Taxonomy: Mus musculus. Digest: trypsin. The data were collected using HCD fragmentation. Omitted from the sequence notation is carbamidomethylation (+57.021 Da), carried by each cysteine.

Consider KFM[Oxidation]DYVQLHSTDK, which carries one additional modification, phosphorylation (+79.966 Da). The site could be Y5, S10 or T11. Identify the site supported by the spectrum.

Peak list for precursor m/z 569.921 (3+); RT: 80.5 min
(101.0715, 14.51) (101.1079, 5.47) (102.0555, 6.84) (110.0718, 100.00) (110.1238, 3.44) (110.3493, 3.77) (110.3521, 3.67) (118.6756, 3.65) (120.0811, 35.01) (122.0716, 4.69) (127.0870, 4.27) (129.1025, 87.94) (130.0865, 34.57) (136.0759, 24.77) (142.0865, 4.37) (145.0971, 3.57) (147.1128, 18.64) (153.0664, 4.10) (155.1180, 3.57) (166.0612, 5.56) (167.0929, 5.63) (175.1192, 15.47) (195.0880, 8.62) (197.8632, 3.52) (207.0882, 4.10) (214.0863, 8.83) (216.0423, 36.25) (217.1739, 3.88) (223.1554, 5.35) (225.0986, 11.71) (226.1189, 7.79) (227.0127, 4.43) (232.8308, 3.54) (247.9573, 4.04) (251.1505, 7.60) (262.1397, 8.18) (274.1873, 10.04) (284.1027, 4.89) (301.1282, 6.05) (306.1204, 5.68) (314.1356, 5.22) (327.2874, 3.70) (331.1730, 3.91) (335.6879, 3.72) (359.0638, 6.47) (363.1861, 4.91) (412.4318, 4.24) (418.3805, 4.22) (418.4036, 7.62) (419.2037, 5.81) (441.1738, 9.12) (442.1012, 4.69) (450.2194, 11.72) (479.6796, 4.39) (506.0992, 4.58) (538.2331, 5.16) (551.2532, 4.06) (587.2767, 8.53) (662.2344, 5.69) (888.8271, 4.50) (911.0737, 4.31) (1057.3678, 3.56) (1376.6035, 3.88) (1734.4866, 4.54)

The site of modification is Y5; the peptide is KFM[Oxidation]DY[Phospho]VQLHSTDK. Judged by y4 at 450.2194 and y5 at 587.2767, the fit is to Y5 and not to S10. The modification must be on Y5, not on T11, to fit y3 at 363.1861, y4 at 450.2194 and y5 at 587.2767.

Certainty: 99%
Fragment matches: 147.1128 y1, 262.1397 y2, 363.1861 y3, 450.2194 y4, 587.2767 y5, 538.2331 b4, 129.1025 y1-H2O, 130.0865 y1-NH3, 101.1079 a1, 441.1738 int HSTD, 506.0992 int M[Oxidation]DY[Phospho], 101.0715 immonium Q, 110.0718 immonium H, 120.0811 immonium F, 136.0759 immonium Y, 216.0423 immonium Y(ph)